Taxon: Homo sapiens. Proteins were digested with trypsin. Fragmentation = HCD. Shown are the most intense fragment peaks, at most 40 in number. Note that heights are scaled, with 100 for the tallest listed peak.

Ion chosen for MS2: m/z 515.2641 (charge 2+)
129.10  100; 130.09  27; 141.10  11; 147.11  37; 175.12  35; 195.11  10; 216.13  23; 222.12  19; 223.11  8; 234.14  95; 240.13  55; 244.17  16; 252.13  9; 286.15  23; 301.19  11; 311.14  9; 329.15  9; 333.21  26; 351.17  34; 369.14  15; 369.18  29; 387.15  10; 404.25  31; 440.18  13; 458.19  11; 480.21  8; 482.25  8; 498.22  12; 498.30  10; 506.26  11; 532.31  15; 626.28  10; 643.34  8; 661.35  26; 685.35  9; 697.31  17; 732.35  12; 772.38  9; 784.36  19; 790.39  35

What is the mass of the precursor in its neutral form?
1028.514 Da = 2 × (m/z − 1.00728).

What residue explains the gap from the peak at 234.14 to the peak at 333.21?
It works out to 99.07, which fits valine (V) (residue mass 99.07).

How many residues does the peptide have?
It contains 9 residues.

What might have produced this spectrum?
(pyro)-QKEEQAVSK
Confidence in the match: secure

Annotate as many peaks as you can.
129.10 → y1-H2O+
130.09 → y1-NH3+
147.11 → y1+
216.13 → y2-H2O+
222.12 → b2-H2O+
223.11 → b2-NH3+
234.14 → y2+
240.13 → b2+
311.14 → int EQA-H2O
329.15 → int EQA
333.21 → y3+
351.17 → b3-H2O+
369.14 → int EEQ-H2O
369.18 → b3+
387.15 → int EEQ
404.25 → y4+
458.19 → int EEQA
480.21 → b4-H2O+
498.22 → b4+
506.26 → parent-H2O++
532.31 → y5+
626.28 → b5+
643.34 → y6-H2O+
661.35 → y6+
697.31 → b6+
772.38 → y7-H2O+
790.39 → y7+

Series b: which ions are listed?
b2, b3, b4, b5 and b6.

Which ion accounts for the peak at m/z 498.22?
The signal at m/z 498.22 is annotated b4+: the first 4 residues (QKEE), charge 1+.

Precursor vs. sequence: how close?
Using the theoretical m/z of 515.2642, one obtains an error of -0.2 ppm.

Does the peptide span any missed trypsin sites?
Missed after K2; count 1.